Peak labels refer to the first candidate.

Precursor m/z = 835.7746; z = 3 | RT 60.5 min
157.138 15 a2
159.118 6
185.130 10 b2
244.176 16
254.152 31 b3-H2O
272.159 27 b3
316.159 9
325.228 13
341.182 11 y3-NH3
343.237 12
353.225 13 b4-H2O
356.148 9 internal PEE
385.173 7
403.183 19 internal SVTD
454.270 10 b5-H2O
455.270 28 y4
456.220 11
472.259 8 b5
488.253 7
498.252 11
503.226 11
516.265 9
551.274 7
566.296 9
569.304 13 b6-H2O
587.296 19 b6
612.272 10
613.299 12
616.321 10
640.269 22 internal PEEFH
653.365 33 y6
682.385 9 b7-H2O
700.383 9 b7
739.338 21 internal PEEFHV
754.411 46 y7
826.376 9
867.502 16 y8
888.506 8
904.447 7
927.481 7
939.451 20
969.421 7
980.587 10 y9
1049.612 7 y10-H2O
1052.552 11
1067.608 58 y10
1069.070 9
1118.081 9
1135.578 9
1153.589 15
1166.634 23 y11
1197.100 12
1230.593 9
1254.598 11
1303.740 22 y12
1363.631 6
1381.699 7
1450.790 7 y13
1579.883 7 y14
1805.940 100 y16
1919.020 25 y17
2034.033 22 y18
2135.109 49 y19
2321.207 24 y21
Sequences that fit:
1. IASVTDIPEEFHVSLLTPTPNPK [99%]
Modifications: none
Monoisotopic mass: 2504.3163 Da
Mass error: -5.7 ppm
Bond coverage: 16 of 22
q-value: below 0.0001
Precursor neutral mass: 2504.302 Da
Order taken from the database: I1-A2, P8-E9, P18-T19, P20-K23

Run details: The digestion used trypsin.